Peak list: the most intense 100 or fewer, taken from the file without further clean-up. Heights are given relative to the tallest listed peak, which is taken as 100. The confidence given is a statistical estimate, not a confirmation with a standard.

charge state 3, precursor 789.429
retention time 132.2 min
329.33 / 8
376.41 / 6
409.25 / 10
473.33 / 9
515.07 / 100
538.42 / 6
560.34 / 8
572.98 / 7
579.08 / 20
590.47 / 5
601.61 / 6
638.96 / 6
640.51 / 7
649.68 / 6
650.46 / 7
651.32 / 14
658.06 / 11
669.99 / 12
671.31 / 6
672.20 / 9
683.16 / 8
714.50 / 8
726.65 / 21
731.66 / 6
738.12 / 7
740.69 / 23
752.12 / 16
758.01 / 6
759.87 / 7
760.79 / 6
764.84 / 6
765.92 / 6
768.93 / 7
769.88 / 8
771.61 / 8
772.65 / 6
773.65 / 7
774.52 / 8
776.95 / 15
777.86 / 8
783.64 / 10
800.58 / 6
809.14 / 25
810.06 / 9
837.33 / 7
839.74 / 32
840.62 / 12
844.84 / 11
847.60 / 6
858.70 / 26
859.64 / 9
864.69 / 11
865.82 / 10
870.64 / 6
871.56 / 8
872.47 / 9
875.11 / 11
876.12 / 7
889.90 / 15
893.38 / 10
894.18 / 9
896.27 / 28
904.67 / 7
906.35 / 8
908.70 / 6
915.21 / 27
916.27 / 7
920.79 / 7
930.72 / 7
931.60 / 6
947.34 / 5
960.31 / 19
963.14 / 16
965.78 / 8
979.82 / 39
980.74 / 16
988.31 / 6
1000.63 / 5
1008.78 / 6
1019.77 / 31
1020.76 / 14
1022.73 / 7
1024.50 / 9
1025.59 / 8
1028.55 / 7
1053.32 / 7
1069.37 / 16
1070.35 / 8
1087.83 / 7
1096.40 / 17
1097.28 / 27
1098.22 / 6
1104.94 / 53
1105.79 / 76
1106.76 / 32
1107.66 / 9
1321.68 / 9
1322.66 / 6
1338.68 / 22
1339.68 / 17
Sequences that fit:
1. [TMT6plex]-VINK[TMT6plex]DQWC[Carbamidomethyl]NVLEFSR, probability 99%
Monoisotopic mass: 2365.2618 Da | Share of listed intensity explained: 33% | Measured neutral mass: 2365.265 Da
Peaks accounted for: 329.33 = b1; 409.25 = y3; 515.07 = b5^2+; 579.08 = b6^2+; 651.32 = y5; 669.99 = y10^2+; 672.20 = b7^2+; 752.12 = b8^2+; 783.64 = parent-18^3+; 809.14 = b9^2+; 858.70 = b10^2+; 906.35 = y12^2+ or b11-18^2+; 915.21 = b11^2+; 963.14 = y13^2+; 979.82 = b12^2+; 1019.77 = y14^2+; 1024.50 = y8; 1028.55 = b5; 1338.68 = y10; 1339.68 = y10 M+1

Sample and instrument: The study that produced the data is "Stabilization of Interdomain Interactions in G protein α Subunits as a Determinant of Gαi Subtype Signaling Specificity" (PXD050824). Sample from Homo sapiens. Enzymatic digestion was performed using trypsin. The instrument in this experiment was Orbitrap Fusion; ions were fragmented by CID. Fragment tolerance: 0.5 m/z.